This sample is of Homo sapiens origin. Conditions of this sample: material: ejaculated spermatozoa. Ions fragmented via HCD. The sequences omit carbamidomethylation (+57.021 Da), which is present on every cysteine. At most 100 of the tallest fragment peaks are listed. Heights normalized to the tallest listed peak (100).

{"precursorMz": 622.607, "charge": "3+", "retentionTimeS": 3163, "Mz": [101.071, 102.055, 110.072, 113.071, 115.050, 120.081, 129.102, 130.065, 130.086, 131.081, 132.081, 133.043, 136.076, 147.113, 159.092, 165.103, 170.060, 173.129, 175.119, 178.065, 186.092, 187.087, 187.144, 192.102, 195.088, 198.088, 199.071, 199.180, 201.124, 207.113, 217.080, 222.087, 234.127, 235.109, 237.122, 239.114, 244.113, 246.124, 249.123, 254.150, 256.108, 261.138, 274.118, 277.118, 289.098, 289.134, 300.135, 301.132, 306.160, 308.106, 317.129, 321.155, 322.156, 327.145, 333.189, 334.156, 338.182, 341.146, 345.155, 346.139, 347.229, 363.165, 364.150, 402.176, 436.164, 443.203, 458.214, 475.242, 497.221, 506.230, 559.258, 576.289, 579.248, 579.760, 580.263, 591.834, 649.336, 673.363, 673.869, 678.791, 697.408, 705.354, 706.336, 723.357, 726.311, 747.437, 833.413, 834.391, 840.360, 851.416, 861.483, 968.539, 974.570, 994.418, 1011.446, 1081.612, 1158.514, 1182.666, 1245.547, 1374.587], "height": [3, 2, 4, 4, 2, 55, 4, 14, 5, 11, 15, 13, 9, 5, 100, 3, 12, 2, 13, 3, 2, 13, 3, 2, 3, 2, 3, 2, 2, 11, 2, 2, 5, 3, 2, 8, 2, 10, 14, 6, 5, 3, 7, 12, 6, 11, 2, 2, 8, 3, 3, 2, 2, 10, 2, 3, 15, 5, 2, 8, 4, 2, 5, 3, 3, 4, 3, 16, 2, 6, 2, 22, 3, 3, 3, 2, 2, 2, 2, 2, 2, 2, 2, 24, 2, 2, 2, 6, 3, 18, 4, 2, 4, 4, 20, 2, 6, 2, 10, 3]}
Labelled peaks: 175.12 -> y1; 338.18 -> y2; 475.24 -> y3; 576.29 -> y4; 723.36 -> y5; 851.42 -> y6; 1011.45 -> y7; 506.23 -> y7(2+); 1158.51 -> y8; 579.76 -> y8(2+); 1245.55 -> y9; 1374.59 -> y10; 345.16 -> b3; 321.16 -> y2-NH3; 458.21 -> y3-NH3; 559.26 -> y4-NH3; 706.34 -> y5-NH3; 833.41 -> y6-H2O; 834.39 -> y6-NH3; 994.42 -> y7-NH3; 497.22 -> y7-H2O(2+); 678.79 -> y10-H2O(2+); 327.15 -> b3-H2O; 131.08 -> a2; 199.07 -> int ES-H2O; 207.11 -> int SF-CO; 217.08 -> int ES; 235.11 -> int SF; 246.12 -> int SW-CO; 249.12 -> int FT; 256.11 -> int SW-H2O; 274.12 -> int SW; 277.12 -> int FE; 289.10 -> int CQ; 301.13 -> int HY; 306.16 -> int WF-CO; 308.11 -> int FC; 334.16 -> int WF; 346.14 -> int FES-H2O; 364.15 -> int FES; 402.18 -> int THY; 436.16 -> int FCQ; 101.07 -> immonium Q; 102.06 -> immonium E; 110.07 -> immonium H; 120.08 -> immonium F; 133.04 -> immonium C(cam); 136.08 -> immonium Y; 159.09 -> immonium W; 580.26 -> y8(2+) iso1
Possible identities: {"ASWFESFCQFTHYR": 0.99}
Molecular formula: C87H112N22O23S
Calculated monoisotopic mass: 1864.7991 Da
Explained intensity: 72%
Protein: Acrosin-binding protein (ACRBP, Q8NEB7)
Residues: 97-110
Neutral mass: 1864.799 Da
Order not fixed by the main ion series: A1-W3
Probable second peptide in the scan: THPDQFNLWYTLDRPPIGWK/4 at m/z 621.82, with 147.11 -> y1; 239.11 -> b2; 579.25 -> b5; 697.41 -> y6; 840.36 -> b7; 1081.61 -> y9; 1182.67 -> y10